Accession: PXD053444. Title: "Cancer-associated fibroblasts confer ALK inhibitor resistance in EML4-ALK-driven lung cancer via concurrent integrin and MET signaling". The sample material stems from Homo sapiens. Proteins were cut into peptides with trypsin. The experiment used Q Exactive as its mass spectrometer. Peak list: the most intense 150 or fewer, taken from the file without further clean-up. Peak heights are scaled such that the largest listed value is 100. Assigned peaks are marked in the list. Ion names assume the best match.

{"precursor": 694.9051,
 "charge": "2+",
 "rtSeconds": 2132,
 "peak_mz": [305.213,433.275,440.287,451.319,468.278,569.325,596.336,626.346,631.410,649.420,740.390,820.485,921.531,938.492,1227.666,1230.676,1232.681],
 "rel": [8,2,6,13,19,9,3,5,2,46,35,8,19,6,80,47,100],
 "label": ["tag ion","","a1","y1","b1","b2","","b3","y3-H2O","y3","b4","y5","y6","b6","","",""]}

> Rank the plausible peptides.
#1 (+304.21)-YTGNPTK(+304.21) 99%

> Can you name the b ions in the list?
b1, b2, b3, b4 and b6.

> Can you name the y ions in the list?
y1, y3, y5 and y6.

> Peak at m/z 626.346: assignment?
mz=626.346; ion=b3; description=the first 3 residues (YTG), charge 1+